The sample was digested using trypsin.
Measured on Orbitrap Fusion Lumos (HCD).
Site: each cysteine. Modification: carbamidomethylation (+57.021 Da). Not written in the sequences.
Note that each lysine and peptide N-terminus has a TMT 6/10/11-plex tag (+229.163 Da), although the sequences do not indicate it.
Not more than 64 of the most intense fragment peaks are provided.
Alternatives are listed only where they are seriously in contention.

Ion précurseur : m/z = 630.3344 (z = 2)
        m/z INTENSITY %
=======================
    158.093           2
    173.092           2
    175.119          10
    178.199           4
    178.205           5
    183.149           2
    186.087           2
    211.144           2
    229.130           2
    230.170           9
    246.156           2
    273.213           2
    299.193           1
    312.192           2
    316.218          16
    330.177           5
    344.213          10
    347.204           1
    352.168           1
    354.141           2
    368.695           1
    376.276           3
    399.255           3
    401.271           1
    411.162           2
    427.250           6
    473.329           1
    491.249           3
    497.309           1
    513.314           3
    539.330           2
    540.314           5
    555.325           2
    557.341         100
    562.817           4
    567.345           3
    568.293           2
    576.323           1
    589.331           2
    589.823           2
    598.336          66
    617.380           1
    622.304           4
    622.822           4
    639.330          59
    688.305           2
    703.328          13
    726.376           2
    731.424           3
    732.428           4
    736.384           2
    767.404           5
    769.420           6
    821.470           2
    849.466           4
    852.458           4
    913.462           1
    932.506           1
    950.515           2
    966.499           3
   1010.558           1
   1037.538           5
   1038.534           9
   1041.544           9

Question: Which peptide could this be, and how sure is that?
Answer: NM[Oxidation]PDPITAR
Probability: 99%
Alternative assignments: none close

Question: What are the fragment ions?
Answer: 158.09 (y1-NH3); 175.12 (y1); 229.13 (y2-NH3); 230.17 (tag ion); 246.16 (y2); 312.19 (internal PIT); 316.22 (a1); 330.18 (y3-NH3); 344.21 (b1); 347.20 (y3); 427.25 (b2-CH4SO); 491.25 (b2); 539.33 (y5-H2O); 540.31 (y5-NH3); 557.34 (y5); 598.34 (p-CH4SO++); 639.33 (b4-CH4SO); 703.33 (b4); 736.38 (b5-CH4SO); 769.42 (y7); 849.47 (b6-CH4SO); 852.46 (y8-CH4SO); 913.46 (b6); 950.52 (b7-CH4SO)